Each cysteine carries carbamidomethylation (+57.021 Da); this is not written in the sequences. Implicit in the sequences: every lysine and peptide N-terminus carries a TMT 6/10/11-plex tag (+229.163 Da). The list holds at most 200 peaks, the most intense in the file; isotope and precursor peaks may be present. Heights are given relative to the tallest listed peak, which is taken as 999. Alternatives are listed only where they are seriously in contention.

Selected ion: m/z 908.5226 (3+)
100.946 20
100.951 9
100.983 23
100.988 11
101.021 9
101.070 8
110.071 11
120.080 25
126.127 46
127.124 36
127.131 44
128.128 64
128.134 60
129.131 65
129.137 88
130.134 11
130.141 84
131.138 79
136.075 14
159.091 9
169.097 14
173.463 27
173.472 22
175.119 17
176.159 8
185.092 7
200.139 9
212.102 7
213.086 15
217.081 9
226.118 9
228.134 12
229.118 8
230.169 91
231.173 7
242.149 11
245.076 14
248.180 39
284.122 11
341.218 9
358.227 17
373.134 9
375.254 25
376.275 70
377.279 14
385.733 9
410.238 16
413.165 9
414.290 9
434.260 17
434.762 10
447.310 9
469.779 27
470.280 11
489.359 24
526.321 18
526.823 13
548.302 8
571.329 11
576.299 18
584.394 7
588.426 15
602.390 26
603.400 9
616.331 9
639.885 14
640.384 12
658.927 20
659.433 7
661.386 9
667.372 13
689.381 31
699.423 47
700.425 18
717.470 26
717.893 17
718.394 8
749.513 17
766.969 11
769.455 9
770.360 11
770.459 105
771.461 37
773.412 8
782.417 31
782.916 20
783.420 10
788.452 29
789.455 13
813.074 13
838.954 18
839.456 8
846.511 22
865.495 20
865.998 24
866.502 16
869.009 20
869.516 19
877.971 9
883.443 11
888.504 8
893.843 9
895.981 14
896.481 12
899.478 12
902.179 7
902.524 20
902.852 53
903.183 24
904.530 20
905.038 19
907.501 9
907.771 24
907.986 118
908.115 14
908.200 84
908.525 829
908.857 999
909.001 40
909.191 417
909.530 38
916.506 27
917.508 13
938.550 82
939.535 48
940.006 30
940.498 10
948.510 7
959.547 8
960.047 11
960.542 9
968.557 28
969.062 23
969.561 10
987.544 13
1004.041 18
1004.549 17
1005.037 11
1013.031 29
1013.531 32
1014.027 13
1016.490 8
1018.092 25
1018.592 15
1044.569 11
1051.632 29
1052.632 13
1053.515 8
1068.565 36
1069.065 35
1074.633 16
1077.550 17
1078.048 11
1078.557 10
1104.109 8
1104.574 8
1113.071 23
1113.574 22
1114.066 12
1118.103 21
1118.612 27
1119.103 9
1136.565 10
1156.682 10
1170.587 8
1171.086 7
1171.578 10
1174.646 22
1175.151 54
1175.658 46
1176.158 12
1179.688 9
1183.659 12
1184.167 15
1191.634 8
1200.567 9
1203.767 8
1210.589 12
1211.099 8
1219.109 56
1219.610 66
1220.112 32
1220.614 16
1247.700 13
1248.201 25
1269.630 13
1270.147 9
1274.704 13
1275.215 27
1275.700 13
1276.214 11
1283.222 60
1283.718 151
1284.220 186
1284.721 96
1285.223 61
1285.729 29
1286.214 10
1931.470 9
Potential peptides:
1. QW(+31.99)LVQAGFSEIKEEVIK	90%
Modified residues: dioxidation on W2
Chemical formula: C117[13C]12H206N25[15N]3O35
Monoisotopic mass: 2722.5514 Da
Mass error: -2.0 ppm
Intensity explained: 60%
From protein: Methyltransferase-like protein (CTHT_0058360, G0SCT5)
Protein's organism: Chaetomium thermophilum
Measured neutral mass: 2722.546 Da
Residues the ladder does not order: S9-E10
Assignments: {"101.070": "imm Q", "120.080": "imm F", "126.127": "reporter ion", "127.124": "reporter ion", "127.131": "reporter ion", "128.128": "reporter ion", "128.134": "reporter ion", "129.131": "reporter ion", "129.137": "reporter ion", "130.134": "reporter ion", "130.141": "reporter ion", "131.138": "reporter ion", "159.091": "imm W", "230.169": "cleaved tag", "231.173": "cleaved tag isotope", "341.218": "internal LVQ", "358.227": "b1", "376.275": "y1", "377.279": "y1 isotope", "489.359": "y2", "548.302": "a2", "576.299": "b2", "588.426": "y3", "602.390": "y6^2", "658.927": "y7^2", "659.433": "y7^2 isotope", "661.386": "a3", "689.381": "b3", "717.470": "y4", "766.969": "y9^2", "788.452": "b4", "789.455": "b4 isotope", "846.511": "y5", "869.009": "y11^2", "869.516": "y11^2 isotope", "899.478": "b5-NH3", "902.524": "prec-H2O^3", "902.852": "prec-NH3^3", "903.183": "prec-NH3^3 isotope", "904.530": "y12^2", "905.038": "y12^2 isotope", "908.525": "prec^3", "908.857": "prec^3 isotope", "909.191": "prec^3 2nd isotope", "909.530": "prec^3 3rd isotope", "916.506": "b5", "917.508": "b5 isotope", "939.535": "b12^2", "959.547": "y13-H2O^2", "960.047": "y13-NH3^2", "960.542": "y13-NH3^2 isotope", "968.557": "y13^2", "969.062": "y13^2 isotope", "969.561": "y13^2 2nd isotope", "987.544": "b6", "1004.041": "b13^2", "1004.549": "b13^2 isotope", "1018.092": "y14^2", "1018.592": "y14^2 isotope", "1044.569": "b7", "1068.565": "b14^2", "1069.065": "b14^2 isotope", "1074.633": "y15^2", "1118.103": "b15^2", "1118.612": "b15^2 isotope", "1174.646": "b16^2", "1175.151": "y16-NH3^2", "1175.658": "y16-NH3^2 isotope", "1176.158": "y16-NH3^2 2nd isotope", "1183.659": "y16^2", "1184.167": "y16^2 isotope", "1191.634": "b8", "1203.767": "y6"}

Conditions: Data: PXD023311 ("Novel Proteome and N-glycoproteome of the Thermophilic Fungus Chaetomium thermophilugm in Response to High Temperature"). The biological source of the sample is Thermochaetoides thermophila. Conditions of this sample: strain: CGMCC 3.17990; material: mycelium; medium: CCM medium; time: 3 days growth; temperature: 30, 50 and 55 °C mixed in one TMT set; fraction: 12. Protein digestion was performed with trypsin. Instrument and fragmentation method: Q Exactive Plus, HCD.